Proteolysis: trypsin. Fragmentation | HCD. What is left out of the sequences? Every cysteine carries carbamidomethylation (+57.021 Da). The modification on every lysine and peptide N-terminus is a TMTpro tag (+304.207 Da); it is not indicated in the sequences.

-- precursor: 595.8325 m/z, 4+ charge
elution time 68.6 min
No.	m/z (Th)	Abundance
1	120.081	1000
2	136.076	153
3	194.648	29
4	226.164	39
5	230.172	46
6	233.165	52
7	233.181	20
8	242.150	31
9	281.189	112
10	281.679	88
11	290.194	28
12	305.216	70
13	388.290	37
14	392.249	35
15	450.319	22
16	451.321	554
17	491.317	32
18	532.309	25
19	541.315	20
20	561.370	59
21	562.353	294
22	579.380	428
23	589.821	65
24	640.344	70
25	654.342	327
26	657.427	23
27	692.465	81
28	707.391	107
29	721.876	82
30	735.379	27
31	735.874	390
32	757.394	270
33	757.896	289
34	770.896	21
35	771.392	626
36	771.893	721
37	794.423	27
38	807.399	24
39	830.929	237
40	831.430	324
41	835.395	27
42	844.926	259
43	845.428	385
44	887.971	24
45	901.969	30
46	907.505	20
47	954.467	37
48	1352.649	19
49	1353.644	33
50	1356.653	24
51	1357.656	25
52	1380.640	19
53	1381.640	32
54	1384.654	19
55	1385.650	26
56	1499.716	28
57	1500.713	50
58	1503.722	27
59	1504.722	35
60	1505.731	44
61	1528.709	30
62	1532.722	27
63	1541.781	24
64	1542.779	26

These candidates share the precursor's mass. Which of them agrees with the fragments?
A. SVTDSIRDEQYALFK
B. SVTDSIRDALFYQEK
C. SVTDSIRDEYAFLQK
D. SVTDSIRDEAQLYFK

Select C (SVTDSIRDEYAFLQK).

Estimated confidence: confident
Interpreted peaks: 451.321 -> y1 | 226.164 -> y1++ | 579.380 -> y2 | 290.194 -> y2++ | 692.465 -> y3 | 392.249 -> b1 | 491.317 -> b2 | 707.391 -> b4 | 794.423 -> b5 | 907.505 -> b6 | 532.309 -> b7++ | 589.821 -> b8++ | 654.342 -> b9++ | 735.874 -> b10++ | 1541.781 -> b11 | 771.392 -> b11++ | 844.926 -> b12++ | 561.370 -> y2-H2O | 562.353 -> y2-NH3 | 281.679 -> y2-NH3++ | 242.150 -> int. LQ | 120.081 -> immonium F | 136.076 -> immonium Y | 305.216 -> whole tag | 771.893 -> b11++ isotope | 845.428 -> b12++ isotope | 1542.779 -> b11 isotope